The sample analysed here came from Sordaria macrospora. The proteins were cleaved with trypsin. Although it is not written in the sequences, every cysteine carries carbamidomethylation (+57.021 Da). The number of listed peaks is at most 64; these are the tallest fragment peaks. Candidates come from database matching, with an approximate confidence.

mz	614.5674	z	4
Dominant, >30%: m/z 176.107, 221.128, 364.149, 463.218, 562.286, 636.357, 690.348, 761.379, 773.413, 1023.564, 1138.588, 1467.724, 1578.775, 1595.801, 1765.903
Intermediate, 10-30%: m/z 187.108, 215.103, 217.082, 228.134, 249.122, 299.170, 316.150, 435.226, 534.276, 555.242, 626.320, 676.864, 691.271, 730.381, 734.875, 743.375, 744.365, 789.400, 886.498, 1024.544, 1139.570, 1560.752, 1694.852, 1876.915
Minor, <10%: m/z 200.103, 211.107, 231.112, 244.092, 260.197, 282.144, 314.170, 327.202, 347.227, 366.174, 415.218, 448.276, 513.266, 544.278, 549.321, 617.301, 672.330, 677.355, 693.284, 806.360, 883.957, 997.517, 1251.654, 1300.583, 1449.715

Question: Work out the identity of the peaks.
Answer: [(260.197, "y2"), (347.227, "y3"), (448.276, "y4"), (549.321, "y5"), (636.357, "y6"), (773.413, "y7"), (886.498, "y8"), (1023.564, "y9"), (1138.588, "y10"), (1251.654, "y11"), (676.864, "y12^2"), (1467.724, "y13"), (1595.801, "y14"), (1694.852, "y15"), (1765.903, "y16"), (249.122, "b2"), (364.149, "b3"), (463.218, "b4"), (562.286, "b5"), (690.348, "b6"), (761.379, "b7"), (1449.715, "y13-H2O"), (1578.775, "y14-NH3"), (789.400, "y14-H2O^2"), (1876.915, "y17-NH3"), (231.112, "b2-H2O"), (544.278, "b5-H2O"), (672.330, "b6-H2O"), (743.375, "b7-H2O"), (744.365, "b7-NH3"), (221.128, "a2"), (435.226, "a4"), (187.108, "int(DV-CO)"), (200.103, "int(QA)"), (215.103, "int(DV)"), (217.082, "int(TD)"), (228.134, "int(VQ)"), (244.092, "int(QD)"), (299.170, "int(VQA)"), (314.170, "int(DVV)"), (316.150, "int(TDV)"), (327.202, "int(VVQ)"), (366.174, "int(IDH)"), (415.218, "int(TDVV)")]

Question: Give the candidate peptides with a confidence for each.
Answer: FTDVVQAVQDTIDHIHSTTSIK - confident